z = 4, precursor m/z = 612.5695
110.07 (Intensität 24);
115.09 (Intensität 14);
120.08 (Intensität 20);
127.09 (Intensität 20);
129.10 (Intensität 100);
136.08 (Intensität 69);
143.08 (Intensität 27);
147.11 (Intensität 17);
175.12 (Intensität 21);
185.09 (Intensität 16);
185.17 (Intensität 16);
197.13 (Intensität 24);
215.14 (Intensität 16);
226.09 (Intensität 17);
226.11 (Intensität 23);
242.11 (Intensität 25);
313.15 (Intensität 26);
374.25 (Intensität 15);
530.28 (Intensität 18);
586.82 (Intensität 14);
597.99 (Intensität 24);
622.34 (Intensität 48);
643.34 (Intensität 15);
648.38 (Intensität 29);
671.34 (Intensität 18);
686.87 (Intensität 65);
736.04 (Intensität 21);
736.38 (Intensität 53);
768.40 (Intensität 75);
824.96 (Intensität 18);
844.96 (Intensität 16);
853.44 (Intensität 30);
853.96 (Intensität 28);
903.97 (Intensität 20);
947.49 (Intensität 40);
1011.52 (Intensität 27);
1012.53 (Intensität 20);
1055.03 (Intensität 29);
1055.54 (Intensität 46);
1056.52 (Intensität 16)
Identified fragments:
ion	m/z
y(1) +R	175.12
y(3) +KA	374.25
y(9)(2+)	530.28
y(10)(2+) +L	586.82
y(11)(2+) +A	622.34
y(12)(2+) +E	686.87
y(13)(2+) +Y	768.40
y(16)(2+) +TGI	903.97
y(17)(2+) +S	947.49
y(19)(2+) +GA	1011.52
y(20)(2+) +S	1055.03
y(21)(3+) +P	736.04
b(2) +AA	143.08
a(2)	115.09
internal PS	185.09
internal VP	197.13
internal PSG	242.11
internal PSGA	313.15
imm Y	136.08
y(21)(3+) M+1	736.38
y(20)(2+) M+1	1055.54
Proposed sequence: AAVPSGASTGIYEALELRDGDKAR
Certainty: 0.99
Chemical formula: C104H171N31O37; Error: +1.5 ppm; Matched intensity: 60%; Bond coverage: 13 of 23; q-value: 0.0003; Protein's organism: Pogona vitticeps; Stretches of unproven order: G6-A7, T9-I11, E16-D21, K22-A23

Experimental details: The study's record names Anolis carolinensis and Pogona vitticeps. The study tests whether genes linked to claws (hair keratin homologs and epidermal differentiation complex genes EDYM1 and EDCCs) are expressed as proteins in lizard claws. Claws or claw-bearing toes and skin of the green anole and bearded dragon were compared by shotgun proteomics. Experimental condition: material: back skin. The protease here was trypsin. Data were collected with HCD fragmentation on Orbitrap Exploris 480.